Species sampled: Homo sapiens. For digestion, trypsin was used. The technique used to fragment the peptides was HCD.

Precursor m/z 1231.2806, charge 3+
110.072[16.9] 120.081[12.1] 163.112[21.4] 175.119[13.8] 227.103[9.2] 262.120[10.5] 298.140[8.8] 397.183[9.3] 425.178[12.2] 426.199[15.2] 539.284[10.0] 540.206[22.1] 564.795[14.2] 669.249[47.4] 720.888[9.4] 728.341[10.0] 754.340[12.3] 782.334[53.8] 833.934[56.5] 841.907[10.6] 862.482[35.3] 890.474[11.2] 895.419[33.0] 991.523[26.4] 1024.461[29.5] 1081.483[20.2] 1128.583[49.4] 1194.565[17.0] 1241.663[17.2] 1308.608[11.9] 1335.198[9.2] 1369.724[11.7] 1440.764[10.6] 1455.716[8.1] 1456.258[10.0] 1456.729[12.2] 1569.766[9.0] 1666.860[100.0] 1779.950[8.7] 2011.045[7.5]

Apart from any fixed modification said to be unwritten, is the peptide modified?
None to report.

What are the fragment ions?
175.119 y1+ | 862.482 y7+ | 991.523 y8+ | 1128.583 y9+ | 564.795 y9++ | 1241.663 y10+ | 1369.724 y11+ | 1440.764 y12+ | 720.888 y12++ | 1666.860 y14+ | 833.934 y14++ | 1779.950 y15+ | 890.474 y15++ | 425.178 b4+ | 540.206 b5+ | 669.249 b6+ | 782.334 b7+ | 895.419 b8+ | 1024.461 b9+ | 1081.483 b10+ | 1194.565 b11+ | 1308.608 b12+ | 728.341 b13++ | 841.907 b15++ | 397.183 a4+ | 754.340 a7+ | 227.103 int PE | 262.120 int NF | 298.140 int PEA | 426.199 int PEAQ | 539.284 int PEAQI | 110.072 Imm-H | 120.081 Imm-F

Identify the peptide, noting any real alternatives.
ADTHDEILEGLNFNLTEIPEAQIHEGFQELLR (firm, 99%)

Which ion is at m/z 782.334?
Identity of m/z 782.334: b7+ - the first 7 residues (ADTHDEI), charge 1+.

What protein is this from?
Alpha-1-antitrypsin (SERPINA1, P01009), residues 94 to 125.

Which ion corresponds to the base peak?
The signal at m/z 1666.860 is annotated y14+: the last 14 residues (PEAQIHEGFQELLR), charge 1+.